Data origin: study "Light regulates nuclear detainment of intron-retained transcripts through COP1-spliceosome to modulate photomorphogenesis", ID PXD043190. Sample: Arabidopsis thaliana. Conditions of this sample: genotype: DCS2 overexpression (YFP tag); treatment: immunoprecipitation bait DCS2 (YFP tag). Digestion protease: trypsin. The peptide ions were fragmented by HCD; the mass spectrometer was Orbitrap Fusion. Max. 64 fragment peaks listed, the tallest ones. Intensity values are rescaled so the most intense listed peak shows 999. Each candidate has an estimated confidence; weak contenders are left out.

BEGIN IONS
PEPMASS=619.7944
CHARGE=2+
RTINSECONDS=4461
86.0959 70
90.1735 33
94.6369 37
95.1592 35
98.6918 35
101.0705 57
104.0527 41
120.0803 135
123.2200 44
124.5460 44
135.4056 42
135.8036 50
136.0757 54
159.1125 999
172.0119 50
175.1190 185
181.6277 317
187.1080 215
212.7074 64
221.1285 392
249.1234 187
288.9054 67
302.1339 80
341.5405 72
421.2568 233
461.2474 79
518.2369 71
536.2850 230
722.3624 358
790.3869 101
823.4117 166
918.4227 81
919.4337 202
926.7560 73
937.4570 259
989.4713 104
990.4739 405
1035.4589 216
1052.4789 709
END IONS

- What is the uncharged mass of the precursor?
  Neutral mass: 1237.574 Da; formula: (m/z − 1.00728) × 2.

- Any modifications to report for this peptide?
  No modification to report.

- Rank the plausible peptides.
  SVDNTWDFVR, 99%

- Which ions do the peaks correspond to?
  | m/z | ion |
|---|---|
| 120.0803 | immonium F |
| 159.1125 | a2+ |
| 175.1190 | y1+ |
| 187.1080 | b2+ |
| 302.1339 | b3+ |
| 421.2568 | y3+ |
| 518.2369 | y8-NH3++ |
| 536.2850 | y4+ |
| 722.3624 | y5+ |
| 823.4117 | y6+ |
| 919.4337 | y7-H2O+ |
| 937.4570 | y7+ |
| 1035.4589 | y8-NH3+ |
| 1052.4789 | y8+ |

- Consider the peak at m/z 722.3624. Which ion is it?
  m/z 722.3624, ion y5+, the last 5 residues (WDFVR), charge 1+.